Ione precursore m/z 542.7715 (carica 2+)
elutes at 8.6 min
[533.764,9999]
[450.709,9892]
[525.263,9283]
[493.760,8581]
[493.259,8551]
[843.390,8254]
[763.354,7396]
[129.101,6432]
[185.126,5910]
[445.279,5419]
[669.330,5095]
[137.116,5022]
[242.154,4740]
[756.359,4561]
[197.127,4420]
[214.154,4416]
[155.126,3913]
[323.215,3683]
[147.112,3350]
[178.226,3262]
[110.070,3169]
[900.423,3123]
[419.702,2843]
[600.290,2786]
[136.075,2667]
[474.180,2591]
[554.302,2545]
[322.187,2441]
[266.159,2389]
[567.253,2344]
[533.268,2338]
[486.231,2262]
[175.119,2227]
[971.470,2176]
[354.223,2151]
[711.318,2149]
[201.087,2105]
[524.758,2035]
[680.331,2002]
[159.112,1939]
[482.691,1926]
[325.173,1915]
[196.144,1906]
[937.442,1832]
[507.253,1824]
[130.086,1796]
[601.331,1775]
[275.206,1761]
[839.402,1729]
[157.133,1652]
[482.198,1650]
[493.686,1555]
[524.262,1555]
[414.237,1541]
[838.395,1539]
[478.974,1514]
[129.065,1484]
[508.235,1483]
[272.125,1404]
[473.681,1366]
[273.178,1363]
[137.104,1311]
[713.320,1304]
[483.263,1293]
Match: QLSSDAEAQK(+8.01), 99%
Molecular formula: C37[13C]6H73N11[15N]2O19
Monoisotopic mass: 1083.5288 Da
Error: -0.3 ppm
Organism: Homo sapiens
Neutral mass: 1083.528 Da
Assignments: {"y1-H2O": 137.12, "y1": 155.13, "a2": 214.15, "y2-NH3": 266.16, "int(AEA)": 272.13, "y3": 354.22, "y4": 483.26, "parent-H2O^2": 533.76, "y5": 554.30, "y6": 669.33, "y7": 756.36, "y8": 843.39}

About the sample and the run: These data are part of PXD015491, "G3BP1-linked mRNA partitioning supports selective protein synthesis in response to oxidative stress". The sample was taken from Homo sapiens. The study asks how the stress granule nucleator G3BP1 partitions mRNAs and proteins under arsenite-induced oxidative stress in prostate cancer PC-3 cells. For proteomics, APEX proximity labelling compared heavy SILAC cells expressing APEX-G3BP1 with light SILAC cells expressing empty APEX vector, with or without arsenite. Biotinylated proteins were pulled down with streptavidin and the light and heavy samples were mixed per run. Digested with trypsin. The measurements used Orbitrap Fusion Lumos as the mass spectrometer and HCD for fragmentation.